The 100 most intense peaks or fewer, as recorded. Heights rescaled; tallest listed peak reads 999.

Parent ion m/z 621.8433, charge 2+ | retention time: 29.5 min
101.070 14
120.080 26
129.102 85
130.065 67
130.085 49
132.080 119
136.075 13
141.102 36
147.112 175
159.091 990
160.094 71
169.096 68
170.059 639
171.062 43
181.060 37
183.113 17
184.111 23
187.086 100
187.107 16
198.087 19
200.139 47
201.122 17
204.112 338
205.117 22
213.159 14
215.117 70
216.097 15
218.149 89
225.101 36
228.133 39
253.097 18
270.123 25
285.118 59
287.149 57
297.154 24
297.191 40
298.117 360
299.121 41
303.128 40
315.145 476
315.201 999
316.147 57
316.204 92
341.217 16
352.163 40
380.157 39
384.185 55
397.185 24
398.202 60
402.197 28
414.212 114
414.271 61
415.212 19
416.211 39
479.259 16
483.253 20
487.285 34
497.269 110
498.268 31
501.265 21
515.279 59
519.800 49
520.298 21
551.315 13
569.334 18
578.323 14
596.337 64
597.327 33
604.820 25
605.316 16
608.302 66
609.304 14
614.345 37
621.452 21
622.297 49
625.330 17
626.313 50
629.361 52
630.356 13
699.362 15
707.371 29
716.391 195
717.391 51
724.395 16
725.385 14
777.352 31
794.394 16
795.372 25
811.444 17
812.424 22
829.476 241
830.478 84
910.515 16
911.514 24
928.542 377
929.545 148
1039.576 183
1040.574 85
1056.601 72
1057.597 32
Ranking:
- WQVLSNTVPAK - 99%
Modified residues: none
Precursor mass error: -3.8 ppm
Source protein: Kappa-casein (CSN3, P02668)
Residues: 97-107
Protein's organism: Bos taurus
Neutral mass: 1241.672 Da
Specificity: one end was not made by the enzyme
Order taken from the database: N6-T7
Identified fragments:
  101.070 imm. Q
  129.102 y1-H2O
  130.085 y1-NH3
  141.102 int(PA-CO)
  147.112 y1
  159.091 imm. W
  160.094 imm. W M+1
  169.096 int(PA)
  198.087 int(NT-H2O)
  200.139 y2-H2O
  201.122 y2-NH3
  213.159 int(VL)
  216.097 int(NT)
  218.149 y2
  228.133 int(QV)
  285.118 int(SNT-H2O)
  287.149 a2
  297.191 y3-H2O
  298.117 b2-NH3
  299.121 b2-NH3 M+1
  303.128 int(SNT)
  315.145 b2
  315.201 y3
  316.147 b2 M+1
  316.204 y3 M+1
  341.217 int(QVL)
  397.185 b3-NH3
  402.197 int(SNTV)
  414.212 b3
  414.271 y4
  415.212 b3 M+1
  416.211 int(LSNT)
  519.800 y10-H2O++
  520.298 y10-H2O++ M+1
  629.361 y6
  699.362 y7-NH3
  716.391 y7
  717.391 y7 M+1
  829.476 y8
  830.478 y8 M+1
  911.514 y9-NH3
  928.542 y9
  929.545 y9 M+1
  1039.576 y10-NH3
  1040.574 y10-NH3 M+1
  1056.601 y10
  1057.597 y10 M+1

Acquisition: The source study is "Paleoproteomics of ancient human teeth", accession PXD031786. This one is from Homo sapiens. Sample conditions: material: ancient tooth. The proteins had been digested by trypsin. Instrument = Orbitrap Exploris 480.